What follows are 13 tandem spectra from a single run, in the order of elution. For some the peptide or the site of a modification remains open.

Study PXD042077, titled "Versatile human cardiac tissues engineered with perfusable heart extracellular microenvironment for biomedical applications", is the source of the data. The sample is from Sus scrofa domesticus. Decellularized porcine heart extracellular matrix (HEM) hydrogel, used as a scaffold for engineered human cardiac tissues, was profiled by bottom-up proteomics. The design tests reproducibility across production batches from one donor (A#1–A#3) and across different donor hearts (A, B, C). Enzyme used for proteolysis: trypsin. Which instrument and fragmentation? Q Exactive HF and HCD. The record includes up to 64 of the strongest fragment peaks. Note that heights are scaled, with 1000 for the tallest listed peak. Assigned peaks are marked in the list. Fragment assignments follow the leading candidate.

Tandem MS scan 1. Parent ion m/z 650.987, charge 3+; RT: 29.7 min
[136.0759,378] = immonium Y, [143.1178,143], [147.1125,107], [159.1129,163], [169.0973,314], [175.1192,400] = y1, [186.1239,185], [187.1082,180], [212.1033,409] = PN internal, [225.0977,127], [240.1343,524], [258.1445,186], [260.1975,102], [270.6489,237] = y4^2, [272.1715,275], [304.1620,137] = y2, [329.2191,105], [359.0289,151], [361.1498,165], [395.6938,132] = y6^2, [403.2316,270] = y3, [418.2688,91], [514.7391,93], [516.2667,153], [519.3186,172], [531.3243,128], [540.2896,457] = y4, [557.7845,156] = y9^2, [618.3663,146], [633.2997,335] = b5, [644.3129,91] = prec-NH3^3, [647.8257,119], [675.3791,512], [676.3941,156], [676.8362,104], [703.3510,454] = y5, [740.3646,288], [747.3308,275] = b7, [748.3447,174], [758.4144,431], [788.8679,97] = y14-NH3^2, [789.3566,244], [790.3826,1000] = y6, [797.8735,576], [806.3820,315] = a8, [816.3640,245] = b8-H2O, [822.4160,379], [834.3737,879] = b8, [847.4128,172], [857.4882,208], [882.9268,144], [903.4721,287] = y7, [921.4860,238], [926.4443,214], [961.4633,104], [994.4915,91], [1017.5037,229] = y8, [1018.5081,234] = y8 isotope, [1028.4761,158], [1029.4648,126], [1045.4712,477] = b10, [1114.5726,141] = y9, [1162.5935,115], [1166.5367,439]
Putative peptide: RPTYDGGSPNLSYHVER as its M+3 isotope [99%]
Cleavages seen: 11 of 16 | Neutral mass: 1949.939 Da (M+3 peak)

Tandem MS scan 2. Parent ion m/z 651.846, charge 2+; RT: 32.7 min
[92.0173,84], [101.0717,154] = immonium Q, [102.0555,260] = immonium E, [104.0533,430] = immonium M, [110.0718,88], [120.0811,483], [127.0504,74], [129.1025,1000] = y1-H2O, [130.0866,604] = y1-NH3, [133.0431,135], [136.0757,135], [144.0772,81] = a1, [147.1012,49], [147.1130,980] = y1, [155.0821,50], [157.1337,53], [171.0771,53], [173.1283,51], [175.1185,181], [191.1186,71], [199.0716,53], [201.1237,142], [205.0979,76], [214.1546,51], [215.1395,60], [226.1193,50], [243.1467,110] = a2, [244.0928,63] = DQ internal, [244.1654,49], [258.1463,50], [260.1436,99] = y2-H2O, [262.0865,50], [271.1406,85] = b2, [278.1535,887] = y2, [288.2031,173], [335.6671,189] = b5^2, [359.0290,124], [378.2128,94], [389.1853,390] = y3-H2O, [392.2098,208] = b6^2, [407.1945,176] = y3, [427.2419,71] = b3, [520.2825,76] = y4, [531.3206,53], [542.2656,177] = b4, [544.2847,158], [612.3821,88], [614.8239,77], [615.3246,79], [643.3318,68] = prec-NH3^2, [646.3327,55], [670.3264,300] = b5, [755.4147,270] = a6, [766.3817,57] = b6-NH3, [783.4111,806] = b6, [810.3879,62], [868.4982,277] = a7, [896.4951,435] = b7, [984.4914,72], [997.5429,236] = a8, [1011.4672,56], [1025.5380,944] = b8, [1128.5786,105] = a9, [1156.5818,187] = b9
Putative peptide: (+57.02)-NVRDQLIEMK [65%] or something else [35%]
Neutral mass: 1301.677 Da

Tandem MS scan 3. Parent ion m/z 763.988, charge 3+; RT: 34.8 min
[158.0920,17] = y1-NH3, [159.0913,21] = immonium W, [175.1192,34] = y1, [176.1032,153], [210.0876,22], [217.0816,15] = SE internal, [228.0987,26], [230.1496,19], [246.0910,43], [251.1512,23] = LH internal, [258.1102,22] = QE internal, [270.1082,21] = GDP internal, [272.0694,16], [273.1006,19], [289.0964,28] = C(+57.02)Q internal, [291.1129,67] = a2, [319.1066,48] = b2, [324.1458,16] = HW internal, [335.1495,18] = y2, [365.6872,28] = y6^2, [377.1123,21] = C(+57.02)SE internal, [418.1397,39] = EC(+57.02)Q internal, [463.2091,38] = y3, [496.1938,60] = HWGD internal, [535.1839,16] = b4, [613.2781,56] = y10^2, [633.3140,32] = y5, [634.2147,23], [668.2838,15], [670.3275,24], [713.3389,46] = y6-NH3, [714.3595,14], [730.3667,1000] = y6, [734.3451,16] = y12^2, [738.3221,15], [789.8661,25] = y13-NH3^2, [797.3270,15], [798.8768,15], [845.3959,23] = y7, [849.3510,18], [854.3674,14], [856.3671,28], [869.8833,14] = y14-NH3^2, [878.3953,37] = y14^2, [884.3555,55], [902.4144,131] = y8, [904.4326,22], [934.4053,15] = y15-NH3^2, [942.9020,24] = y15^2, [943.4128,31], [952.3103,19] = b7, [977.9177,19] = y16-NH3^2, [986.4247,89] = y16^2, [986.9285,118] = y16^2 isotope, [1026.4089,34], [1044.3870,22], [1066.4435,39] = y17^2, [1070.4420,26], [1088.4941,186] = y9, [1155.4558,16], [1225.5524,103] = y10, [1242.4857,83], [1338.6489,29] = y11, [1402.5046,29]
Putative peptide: (+57.02)-TC(+57.02)SEC(+57.02)QELHWGDPGLQC(+57.02)R [85%] or something else [15%]
Cleavages seen: 15 of 17 | Neutral mass: 2288.942 Da

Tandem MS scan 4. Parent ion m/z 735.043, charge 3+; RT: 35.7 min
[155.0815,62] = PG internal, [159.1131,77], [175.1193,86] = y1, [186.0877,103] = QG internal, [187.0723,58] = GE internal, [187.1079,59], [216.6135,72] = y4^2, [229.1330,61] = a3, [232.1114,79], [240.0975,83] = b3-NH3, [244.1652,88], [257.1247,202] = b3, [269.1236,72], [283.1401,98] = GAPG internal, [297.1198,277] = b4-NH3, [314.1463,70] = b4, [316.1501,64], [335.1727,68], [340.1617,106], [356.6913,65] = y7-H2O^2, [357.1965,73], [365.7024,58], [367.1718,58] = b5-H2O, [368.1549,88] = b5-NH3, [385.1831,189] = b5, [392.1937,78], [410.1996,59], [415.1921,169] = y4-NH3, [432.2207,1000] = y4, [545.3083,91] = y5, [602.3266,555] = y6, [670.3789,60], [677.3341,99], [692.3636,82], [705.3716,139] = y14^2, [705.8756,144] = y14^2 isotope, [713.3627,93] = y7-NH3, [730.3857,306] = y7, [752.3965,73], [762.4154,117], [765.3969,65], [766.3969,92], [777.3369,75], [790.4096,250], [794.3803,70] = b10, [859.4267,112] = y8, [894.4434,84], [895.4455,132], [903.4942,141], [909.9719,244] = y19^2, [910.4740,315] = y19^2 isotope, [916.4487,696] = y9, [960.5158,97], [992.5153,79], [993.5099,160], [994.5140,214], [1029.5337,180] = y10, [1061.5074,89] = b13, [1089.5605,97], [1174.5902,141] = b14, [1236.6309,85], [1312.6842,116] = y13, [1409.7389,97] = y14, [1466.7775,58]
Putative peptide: GAQGAPGPTGPP(+15.99)GLIGEQGIP(+15.99)GSR [70%] or something else [30%]
Neutral mass: 2202.107 Da

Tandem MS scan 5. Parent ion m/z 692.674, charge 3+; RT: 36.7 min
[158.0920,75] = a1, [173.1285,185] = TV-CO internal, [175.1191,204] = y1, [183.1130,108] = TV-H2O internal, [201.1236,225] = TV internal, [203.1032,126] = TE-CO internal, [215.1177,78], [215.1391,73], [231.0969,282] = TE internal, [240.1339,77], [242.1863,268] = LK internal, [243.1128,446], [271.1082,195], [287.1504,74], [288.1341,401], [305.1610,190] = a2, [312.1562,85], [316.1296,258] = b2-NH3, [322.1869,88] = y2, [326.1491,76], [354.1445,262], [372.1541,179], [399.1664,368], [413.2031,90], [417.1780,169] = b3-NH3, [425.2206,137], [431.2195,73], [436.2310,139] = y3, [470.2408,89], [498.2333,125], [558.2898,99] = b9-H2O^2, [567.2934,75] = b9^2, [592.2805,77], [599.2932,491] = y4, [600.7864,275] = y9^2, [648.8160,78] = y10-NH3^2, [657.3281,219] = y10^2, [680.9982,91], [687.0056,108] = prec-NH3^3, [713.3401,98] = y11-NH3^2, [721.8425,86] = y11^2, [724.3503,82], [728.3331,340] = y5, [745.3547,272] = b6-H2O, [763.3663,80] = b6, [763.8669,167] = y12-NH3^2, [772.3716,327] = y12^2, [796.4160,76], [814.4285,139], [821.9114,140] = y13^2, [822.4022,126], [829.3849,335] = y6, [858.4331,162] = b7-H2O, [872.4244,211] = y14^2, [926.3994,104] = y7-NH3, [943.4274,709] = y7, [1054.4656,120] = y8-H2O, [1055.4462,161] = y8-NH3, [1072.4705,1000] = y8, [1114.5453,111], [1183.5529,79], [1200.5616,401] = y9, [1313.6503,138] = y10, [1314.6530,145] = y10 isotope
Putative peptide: (+57.02)-QFTVTELKENTEYNFR [60%] or something else [40%]
Neutral mass: 2075.000 Da

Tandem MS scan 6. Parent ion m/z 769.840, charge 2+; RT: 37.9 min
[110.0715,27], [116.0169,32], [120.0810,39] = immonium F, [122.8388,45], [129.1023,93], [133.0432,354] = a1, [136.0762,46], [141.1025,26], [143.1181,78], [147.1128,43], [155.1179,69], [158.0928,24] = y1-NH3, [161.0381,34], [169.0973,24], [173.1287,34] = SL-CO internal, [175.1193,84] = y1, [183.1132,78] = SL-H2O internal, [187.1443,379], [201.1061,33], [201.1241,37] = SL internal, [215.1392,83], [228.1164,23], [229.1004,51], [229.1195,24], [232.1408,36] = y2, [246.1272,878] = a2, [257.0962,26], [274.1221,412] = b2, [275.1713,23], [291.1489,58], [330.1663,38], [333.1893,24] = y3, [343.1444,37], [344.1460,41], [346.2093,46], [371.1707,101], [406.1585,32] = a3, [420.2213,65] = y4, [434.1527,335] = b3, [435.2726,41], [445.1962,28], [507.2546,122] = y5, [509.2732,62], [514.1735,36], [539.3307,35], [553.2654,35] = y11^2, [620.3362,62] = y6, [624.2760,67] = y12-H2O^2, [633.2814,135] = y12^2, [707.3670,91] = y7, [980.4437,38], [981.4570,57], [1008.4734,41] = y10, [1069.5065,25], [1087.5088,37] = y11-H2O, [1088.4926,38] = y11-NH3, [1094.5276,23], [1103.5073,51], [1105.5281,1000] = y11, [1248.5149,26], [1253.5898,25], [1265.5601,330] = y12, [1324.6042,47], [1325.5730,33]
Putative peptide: C(+57.02)LC(+57.02)PD(-18.01)GFSLSSTGR [85%] or something else [15%]
Cleavages seen: 10 of 13 | Neutral mass: 1537.665 Da

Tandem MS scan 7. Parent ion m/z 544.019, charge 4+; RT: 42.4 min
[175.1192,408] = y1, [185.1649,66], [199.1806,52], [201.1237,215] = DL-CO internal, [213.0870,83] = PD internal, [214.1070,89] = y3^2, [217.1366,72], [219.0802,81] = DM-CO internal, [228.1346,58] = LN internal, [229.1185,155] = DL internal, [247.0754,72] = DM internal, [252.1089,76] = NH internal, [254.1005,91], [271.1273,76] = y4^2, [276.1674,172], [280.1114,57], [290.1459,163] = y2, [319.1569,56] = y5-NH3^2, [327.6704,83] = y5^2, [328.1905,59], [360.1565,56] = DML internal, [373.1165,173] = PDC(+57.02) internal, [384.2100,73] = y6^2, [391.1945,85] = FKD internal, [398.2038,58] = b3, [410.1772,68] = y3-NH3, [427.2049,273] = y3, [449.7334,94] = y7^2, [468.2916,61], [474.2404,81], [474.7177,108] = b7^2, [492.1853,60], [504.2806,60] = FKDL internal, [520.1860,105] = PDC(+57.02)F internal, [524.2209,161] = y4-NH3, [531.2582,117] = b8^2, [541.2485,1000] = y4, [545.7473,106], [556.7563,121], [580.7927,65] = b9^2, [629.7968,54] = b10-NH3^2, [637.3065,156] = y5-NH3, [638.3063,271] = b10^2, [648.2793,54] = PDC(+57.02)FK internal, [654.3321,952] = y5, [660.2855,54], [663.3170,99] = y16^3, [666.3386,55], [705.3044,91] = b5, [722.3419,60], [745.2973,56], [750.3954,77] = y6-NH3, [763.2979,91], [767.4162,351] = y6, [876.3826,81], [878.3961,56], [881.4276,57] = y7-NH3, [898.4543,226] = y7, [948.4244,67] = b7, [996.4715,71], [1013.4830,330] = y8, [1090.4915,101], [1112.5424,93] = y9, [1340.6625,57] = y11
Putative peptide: (+57.02)-KPDC(+57.02)FKDLVDMLLNHDR [90%]
Cleavages seen: 14 of 16 | Neutral mass: 2172.047 Da

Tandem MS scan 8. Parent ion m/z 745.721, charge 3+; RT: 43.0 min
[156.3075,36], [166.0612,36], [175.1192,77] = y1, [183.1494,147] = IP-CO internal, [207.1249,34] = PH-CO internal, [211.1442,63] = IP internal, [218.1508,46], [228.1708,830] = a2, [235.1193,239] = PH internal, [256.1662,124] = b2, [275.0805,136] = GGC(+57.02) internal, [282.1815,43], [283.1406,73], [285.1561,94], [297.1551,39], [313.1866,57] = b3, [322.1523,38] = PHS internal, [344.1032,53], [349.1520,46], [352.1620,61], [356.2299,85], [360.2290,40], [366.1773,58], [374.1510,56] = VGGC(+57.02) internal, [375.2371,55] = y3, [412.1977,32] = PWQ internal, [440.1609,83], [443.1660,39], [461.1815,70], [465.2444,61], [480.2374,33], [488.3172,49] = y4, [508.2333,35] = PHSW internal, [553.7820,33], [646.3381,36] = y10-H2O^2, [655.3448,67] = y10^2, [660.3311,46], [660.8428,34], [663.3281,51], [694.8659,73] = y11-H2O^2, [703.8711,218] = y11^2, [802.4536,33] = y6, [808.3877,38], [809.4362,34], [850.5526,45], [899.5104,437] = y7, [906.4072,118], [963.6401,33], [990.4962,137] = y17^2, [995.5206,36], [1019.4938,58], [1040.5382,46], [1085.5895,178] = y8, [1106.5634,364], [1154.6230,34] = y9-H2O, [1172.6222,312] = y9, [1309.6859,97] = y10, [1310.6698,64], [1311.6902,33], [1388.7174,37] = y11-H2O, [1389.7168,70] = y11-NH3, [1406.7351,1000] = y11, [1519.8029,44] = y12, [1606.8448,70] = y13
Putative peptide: (+57.02)-VVGGC(+57.02)VSIPHSWPWQISLR [65%] or something else [35%]
Neutral mass: 2234.141 Da

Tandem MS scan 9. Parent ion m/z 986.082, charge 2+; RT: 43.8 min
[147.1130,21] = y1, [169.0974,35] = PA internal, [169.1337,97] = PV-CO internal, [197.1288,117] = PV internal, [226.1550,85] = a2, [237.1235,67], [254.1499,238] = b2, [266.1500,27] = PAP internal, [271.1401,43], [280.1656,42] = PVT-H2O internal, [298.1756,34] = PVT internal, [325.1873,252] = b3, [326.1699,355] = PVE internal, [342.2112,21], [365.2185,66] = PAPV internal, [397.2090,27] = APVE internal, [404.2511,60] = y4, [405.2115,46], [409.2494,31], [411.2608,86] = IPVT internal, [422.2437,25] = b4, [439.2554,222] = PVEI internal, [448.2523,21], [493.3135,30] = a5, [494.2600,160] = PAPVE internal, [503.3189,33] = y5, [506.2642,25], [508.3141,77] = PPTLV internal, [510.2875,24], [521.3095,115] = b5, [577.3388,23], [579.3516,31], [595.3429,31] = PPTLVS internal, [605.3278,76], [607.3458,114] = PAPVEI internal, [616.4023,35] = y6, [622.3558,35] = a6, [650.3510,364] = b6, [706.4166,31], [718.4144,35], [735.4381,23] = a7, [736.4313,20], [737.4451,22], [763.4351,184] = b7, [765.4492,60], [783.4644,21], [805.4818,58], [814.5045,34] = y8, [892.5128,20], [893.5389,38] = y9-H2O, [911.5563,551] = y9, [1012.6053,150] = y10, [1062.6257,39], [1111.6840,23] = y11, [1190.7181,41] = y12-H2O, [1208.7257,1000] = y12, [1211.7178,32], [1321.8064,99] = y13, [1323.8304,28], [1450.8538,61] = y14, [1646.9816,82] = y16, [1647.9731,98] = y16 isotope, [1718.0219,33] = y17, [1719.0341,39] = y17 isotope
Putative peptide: (+57.02)-VPAPVEIPVTPPTLVSGLK [75%] or something else [25%]
Neutral mass: 1970.149 Da

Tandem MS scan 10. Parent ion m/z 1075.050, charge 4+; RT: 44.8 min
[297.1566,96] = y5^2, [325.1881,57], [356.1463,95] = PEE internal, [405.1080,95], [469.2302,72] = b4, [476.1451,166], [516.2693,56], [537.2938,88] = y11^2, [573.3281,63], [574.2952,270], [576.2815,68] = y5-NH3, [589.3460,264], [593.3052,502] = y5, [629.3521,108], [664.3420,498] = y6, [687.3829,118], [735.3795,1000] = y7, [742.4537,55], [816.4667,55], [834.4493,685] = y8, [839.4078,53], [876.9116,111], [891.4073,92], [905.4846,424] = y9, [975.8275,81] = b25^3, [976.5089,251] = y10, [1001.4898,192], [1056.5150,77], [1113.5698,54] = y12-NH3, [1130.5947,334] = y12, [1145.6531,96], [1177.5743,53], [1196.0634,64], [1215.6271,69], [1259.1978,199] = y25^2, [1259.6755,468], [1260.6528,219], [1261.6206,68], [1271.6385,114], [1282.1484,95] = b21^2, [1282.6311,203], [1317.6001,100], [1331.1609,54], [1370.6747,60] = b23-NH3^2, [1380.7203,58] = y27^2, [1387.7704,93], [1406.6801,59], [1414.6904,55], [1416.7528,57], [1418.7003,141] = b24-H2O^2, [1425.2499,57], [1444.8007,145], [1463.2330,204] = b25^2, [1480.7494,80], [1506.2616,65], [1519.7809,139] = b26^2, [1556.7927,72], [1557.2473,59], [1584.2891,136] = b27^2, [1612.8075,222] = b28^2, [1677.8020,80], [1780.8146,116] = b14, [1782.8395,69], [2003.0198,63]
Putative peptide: LPEEWSQWLSH(+57.02)SGWPGYVRPLPPPAIEGPAAVAAPAYSR [30%] or something else [70%]
Neutral mass: 4296.171 Da

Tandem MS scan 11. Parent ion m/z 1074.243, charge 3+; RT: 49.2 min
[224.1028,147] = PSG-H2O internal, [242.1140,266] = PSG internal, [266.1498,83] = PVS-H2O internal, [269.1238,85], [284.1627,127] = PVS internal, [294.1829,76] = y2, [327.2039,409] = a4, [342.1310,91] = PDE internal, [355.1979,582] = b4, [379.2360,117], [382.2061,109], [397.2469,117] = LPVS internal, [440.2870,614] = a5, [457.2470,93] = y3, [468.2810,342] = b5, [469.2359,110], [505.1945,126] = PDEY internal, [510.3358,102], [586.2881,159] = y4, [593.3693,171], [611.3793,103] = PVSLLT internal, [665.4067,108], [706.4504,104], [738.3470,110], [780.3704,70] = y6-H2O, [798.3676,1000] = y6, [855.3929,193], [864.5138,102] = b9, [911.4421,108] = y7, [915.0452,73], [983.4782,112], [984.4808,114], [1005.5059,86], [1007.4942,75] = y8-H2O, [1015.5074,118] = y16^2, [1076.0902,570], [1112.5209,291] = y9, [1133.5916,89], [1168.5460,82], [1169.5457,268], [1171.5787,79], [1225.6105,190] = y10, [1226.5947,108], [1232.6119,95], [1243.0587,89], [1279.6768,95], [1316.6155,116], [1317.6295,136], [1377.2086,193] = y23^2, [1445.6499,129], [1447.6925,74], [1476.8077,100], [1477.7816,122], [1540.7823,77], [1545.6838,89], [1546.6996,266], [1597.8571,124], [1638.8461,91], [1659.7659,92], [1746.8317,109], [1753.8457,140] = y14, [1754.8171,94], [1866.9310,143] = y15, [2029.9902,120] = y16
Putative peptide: LPSGLPVSLLTLYLDNNK(+57.02)ISNIPDEYFK [30%] or LPSGLPVSLLTLYLD(+57.02)NNKISNIPDEYFK [10%] or something else [60%]
Too few site-determining ions to place the modification firmly.
Neutral mass: 3219.707 Da

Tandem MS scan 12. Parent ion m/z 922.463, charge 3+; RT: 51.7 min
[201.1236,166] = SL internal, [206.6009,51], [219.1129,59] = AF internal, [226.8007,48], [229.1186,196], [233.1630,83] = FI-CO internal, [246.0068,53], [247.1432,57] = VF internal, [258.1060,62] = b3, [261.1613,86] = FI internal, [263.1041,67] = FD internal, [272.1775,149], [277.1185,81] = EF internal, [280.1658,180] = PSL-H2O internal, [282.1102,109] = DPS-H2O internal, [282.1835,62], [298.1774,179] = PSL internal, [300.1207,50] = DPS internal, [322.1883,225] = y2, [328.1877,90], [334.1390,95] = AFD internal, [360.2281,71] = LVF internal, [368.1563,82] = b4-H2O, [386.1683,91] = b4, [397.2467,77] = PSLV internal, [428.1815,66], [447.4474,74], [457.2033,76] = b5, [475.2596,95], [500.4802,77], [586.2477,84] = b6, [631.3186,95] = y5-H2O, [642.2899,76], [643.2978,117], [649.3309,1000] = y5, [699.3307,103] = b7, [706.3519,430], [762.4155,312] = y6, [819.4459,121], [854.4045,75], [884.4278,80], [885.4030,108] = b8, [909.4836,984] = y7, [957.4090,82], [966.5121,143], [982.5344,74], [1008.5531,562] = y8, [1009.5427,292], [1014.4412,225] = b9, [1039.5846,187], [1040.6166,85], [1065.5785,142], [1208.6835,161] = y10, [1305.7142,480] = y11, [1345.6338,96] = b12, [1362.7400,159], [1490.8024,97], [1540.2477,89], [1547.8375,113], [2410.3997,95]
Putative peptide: AADQAELE(+57.02)EIAFDPSLVFIPTEFR [65%] or AADQAELEE(+57.02)IAFDPSLVFIPTEFR [10%] or something else [25%]
Too few site-determining ions to place the modification firmly.
Neutral mass: 2764.367 Da

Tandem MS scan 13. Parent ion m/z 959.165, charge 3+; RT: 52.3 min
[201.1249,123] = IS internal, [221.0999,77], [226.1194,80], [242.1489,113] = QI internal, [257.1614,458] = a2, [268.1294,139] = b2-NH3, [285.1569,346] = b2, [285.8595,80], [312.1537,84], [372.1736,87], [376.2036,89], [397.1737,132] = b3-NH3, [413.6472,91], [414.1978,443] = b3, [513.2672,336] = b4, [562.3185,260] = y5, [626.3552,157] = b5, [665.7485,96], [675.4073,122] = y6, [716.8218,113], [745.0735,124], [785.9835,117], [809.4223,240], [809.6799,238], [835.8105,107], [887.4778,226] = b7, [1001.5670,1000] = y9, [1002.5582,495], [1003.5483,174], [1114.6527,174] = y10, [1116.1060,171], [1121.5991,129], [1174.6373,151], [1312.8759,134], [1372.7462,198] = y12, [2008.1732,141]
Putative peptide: (+57.02)-NLEVLNFFNNQIEELPTQISSLQK [35%] or something else [65%]
Neutral mass: 2874.473 Da